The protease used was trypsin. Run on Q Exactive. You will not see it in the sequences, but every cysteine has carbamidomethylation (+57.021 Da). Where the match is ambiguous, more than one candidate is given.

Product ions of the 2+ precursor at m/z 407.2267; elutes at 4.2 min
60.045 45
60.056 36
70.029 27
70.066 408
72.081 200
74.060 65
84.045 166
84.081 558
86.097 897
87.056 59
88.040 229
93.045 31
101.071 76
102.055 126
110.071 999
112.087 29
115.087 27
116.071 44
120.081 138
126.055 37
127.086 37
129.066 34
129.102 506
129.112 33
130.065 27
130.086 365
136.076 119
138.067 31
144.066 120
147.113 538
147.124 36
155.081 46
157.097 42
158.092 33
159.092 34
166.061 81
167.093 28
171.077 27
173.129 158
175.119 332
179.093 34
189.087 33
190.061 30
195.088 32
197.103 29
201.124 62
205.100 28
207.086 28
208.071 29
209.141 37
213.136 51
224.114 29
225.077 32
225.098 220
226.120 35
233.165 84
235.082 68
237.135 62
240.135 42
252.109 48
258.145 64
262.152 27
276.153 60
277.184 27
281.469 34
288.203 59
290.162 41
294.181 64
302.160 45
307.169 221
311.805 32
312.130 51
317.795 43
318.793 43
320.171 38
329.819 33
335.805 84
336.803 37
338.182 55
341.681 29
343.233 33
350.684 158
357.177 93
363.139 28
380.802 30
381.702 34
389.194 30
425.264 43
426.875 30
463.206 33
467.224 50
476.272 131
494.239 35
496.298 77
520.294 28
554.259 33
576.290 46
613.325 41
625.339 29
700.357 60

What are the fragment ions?
y1 +K = 147.113 | y2 +E = 276.153 | y4 +SI = 476.272 | y5 +H = 613.325 | y5++ = 307.169 | y6 +S = 700.357 | y6++ = 350.684 | b2 +LS = 201.124 | b3 +H = 338.182 | y1-H2O = 129.102 | y1-NH3 = 130.086 | y2-H2O = 258.145 | y6-H2O++ = 341.681 | b3-H2O = 320.171 | a2 = 173.129 | internal SHS = 312.130 | internal HSIE = 467.224 | immonium S = 60.045 | immonium E-H2O = 84.045 | immonium K-NH3 = 84.081 | immonium L/I = 86.097 | immonium E = 102.055 | immonium H = 110.071

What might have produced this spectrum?
LSHSIEK (prob. 85%)